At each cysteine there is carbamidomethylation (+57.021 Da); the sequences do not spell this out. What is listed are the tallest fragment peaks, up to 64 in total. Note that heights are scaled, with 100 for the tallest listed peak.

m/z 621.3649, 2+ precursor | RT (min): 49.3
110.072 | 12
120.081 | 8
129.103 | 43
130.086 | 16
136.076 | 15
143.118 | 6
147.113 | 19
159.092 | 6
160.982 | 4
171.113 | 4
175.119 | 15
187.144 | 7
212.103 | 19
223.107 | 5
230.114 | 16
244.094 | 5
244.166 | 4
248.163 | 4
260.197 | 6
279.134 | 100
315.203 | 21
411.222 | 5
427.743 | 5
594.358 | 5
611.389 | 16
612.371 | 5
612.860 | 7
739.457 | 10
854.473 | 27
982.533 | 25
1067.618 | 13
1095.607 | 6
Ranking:
* RLELVQDQIK 99%
Elemental formula: C54H96N16O17 | Theoretical neutral mass: 1240.7139 Da | Precursor error: +1.1 ppm | Bond coverage: 4 of 9 | Organism: Solanum lycopersicum
Fragment matches: y1-H2O at 129.103; b7 at 854.473; b8 at 982.533; y1 at 147.113; b5 at 611.389; y1-NH3 at 130.086; y9-H2O at 1067.618; y2 at 260.197; b9 at 1095.607; b7++ at 427.743; b5-NH3 at 594.358

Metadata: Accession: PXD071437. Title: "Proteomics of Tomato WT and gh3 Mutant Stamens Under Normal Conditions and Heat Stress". Source species: Solanum lycopersicum. Recorded for this sample: strain: Micro-Tom; material: stamens from 10 mm floral buds. Proteins were subjected to digestion with trypsin. Data acquired on Q Exactive.